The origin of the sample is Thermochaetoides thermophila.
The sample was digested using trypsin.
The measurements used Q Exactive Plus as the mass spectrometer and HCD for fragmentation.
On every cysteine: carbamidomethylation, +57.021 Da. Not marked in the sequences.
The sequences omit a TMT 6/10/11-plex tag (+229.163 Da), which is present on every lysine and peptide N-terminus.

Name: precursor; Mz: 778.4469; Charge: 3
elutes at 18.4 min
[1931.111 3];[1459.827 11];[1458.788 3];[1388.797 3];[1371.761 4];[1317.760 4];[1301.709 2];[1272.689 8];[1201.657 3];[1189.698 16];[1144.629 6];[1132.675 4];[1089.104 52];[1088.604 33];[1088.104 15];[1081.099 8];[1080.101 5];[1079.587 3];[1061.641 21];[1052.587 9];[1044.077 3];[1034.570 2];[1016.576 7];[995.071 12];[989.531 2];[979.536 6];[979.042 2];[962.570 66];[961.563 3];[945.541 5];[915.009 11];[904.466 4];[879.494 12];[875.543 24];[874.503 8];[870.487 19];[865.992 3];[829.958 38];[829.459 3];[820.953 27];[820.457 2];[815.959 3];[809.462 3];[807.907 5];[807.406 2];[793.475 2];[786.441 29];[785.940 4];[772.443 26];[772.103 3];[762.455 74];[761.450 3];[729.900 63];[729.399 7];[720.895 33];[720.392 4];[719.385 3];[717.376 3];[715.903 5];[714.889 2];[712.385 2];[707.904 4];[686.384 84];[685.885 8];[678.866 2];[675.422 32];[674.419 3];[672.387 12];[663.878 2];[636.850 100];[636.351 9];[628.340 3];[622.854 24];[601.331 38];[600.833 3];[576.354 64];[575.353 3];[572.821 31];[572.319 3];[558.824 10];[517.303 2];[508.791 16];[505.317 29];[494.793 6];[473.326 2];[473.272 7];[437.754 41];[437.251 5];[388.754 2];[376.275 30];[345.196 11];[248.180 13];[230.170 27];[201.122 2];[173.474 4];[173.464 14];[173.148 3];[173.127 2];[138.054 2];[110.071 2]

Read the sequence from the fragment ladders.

A precursor at m/z 778.4469 with charge 3+ means a neutral mass of 2332.319 Da.

The y series is read from the C-terminus and starts from water plus a proton (19.018):
y1 376.275: +357.257 = K(+229.16)
y2 505.317: +129.042 = E
y3 576.354: +71.037 = A
y4 675.422: +99.068 = V
y5 762.455: +87.033 = S
y6 875.543: +113.088 = L/I
y7 962.570: +87.027 = S
y8 1061.641: +99.071 = V
y9 1132.675: +71.034 = A
y10 1189.698: +57.023 = G
y11 1317.760: +128.062 = Q
y12 1388.797: +71.037 = A
y13 1459.827: +71.030 = A
MH+ - last y ion: 873.50 = a stretch that the mass alone does not identify

b-ion ladder, read starting at the N-terminus, from a single proton (1.007):
b1 345.196: +344.189 = D with the terminal +229.16
b ion 874.503: +529.307 = a stretch that the mass alone does not identify
b ion 945.541: +71.038 = A
b ion 1016.576: +71.035 = A
b ion 1144.629: +128.053 = Q
b ion 1201.657: +57.028 = G
b ion 1272.689: +71.032 = A
b ion 1371.761: +99.072 = V
b ion 1458.788: +87.027 = S

These singly charged ions give only part of the sequence: D(529.307 Da)AAQGAVSLSVAEK. Any L could be I.

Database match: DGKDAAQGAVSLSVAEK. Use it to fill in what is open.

529.307: GK(+229.16)D, 529.306 by calculation
Its calculated mass is 2332.321 Da, and the precursor gives 2332.319.

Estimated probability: 99%
What each peak is:
376.275,y1
505.317,y2
576.354,y3
675.422,y4
762.455,y5
875.543,y6
962.570,y7
1061.641,y8
1132.675,y9
1189.698,y10
1317.760,y11
1388.797,y12
1459.827,y13
995.071,y16++
345.196,b1
874.503,b4
437.754,b4++
945.541,b5
473.272,b5++
1016.576,b6
508.791,b6++
1144.629,b7
572.821,b7++
1201.657,b8
601.331,b8++
1272.689,b9
636.850,b9++
1371.761,b10
686.384,b10++
1458.788,b11
729.900,b11++
786.441,b12++
829.958,b13++
879.494,b14++
915.009,b15++
979.536,b16++
628.340,b9-NH3++
720.895,b11-H2O++
820.953,b13-H2O++
870.487,b14-H2O++
772.443,precursor-H2O+++
173.127,int. SL-CO
201.122,int. SL
230.170,whole tag